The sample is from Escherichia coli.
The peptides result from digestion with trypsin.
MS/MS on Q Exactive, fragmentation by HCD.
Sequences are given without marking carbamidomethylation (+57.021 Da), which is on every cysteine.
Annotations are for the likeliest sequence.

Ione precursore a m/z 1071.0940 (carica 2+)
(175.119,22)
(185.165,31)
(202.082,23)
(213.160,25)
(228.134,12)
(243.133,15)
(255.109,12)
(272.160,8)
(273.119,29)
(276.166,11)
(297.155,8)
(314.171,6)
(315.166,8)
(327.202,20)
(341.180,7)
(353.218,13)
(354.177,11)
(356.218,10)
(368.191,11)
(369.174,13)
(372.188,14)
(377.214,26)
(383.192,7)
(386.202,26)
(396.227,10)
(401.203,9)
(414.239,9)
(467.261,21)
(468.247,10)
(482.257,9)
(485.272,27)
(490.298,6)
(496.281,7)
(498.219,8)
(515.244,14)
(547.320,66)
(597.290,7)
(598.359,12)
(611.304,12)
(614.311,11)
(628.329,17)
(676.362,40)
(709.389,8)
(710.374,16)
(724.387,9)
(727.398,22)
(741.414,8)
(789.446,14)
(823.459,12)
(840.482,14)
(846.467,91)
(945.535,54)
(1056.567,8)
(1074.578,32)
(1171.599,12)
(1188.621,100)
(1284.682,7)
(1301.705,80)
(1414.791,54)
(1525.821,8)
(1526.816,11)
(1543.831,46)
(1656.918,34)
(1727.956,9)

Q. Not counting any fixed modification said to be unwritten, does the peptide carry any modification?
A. Negative.

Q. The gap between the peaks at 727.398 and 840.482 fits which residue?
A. The distance between the peaks is 113.084, which fits the residue mass of leucine or isoleucine (L/I), 113.084.

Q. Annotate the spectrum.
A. {"y1": 175.119, "a2": 185.165, "internal-NS": 202.082, "b2": 213.160, "internal-IN": 228.134, "internal-LE": 243.133, "internal-NSA-H2O": 255.109, "internal-SAL": 272.160, "internal-NSA": 273.119, "y2": 276.166, "internal-INS-H2O": 297.155, "internal-ALE": 314.171, "internal-INS": 315.166, "b3": 327.202, "internal-LEL": 356.218, "y3": 377.214, "internal-INSA": 386.202, "b4-H2O": 396.227, "internal-SALE": 401.203, "b5-H2O": 467.261, "b5-NH3": 468.247, "b5": 485.272, "y4": 490.298, "y5": 547.320, "b6": 598.359, "y6": 676.362, "b7-H2O": 709.389, "b7-NH3": 710.374, "b7": 727.398, "y7": 789.446, "b8-NH3": 823.459, "b8": 840.482, "y8": 846.467, "y9": 945.535, "y10-H2O": 1056.567, "y10": 1074.578, "y11-NH3": 1171.599, "y11": 1188.621, "y12-NH3": 1284.682, "y12": 1301.705, "y13": 1414.791, "y14-H2O": 1525.821, "y14-NH3": 1526.816, "y14": 1543.831, "y15": 1656.918, "y16": 1727.956}

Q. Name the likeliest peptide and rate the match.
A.
  VINSALELLNEVGIEGLTTR (99%)

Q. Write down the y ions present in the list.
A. y1, y2, y3, y4, y5, y6, y7, y8, y9, y10, y11, y12, y13, y14, y15 and y16.

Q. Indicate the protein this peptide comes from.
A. Tetracycline repressor protein (tetR, F2WK53), residues 9 to 28.

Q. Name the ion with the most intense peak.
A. The peak at m/z 1188.621 comes from y11, that is, the last 11 residues (NEVGIEGLTTR), charge 1+.